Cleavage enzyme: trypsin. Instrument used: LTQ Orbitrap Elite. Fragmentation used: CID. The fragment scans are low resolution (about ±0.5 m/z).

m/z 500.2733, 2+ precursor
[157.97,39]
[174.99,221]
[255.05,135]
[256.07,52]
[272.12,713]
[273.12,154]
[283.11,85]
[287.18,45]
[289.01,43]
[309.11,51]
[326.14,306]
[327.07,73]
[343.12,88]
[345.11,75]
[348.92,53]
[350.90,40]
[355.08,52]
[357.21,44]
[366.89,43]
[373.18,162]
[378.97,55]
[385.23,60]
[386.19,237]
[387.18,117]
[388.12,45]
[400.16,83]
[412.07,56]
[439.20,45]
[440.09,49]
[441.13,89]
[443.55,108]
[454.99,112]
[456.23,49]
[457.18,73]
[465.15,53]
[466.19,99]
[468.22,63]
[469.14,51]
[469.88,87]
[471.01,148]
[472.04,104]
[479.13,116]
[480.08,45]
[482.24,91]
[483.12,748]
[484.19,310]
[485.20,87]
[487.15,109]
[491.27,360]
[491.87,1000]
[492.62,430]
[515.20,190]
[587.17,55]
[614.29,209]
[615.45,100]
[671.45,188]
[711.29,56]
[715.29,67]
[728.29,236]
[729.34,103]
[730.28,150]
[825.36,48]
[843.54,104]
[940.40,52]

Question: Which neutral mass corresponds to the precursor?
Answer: M = (m/z − 1.00728) × 2 = 998.532 Da.

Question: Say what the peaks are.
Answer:
174.99  y1 +R
272.12  y2 +P
386.19  y3 +N
515.20  y4 +E
843.54  y7 +SLQ
357.21  b3 +RSL
614.29  b5 +QE
728.29  b6 +N
157.97  y1-NH3
255.05  y2-NH3
468.22  b4-NH3
711.29  b6-NH3
491.27  p-H2O++
615.45  b5 13C
729.34  b6 13C

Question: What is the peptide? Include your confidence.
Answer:
1. RSLQENPR (confident, 99%)

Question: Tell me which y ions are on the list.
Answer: y1, y2, y3, y4 and y7.

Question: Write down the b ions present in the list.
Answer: b3, b5 and b6.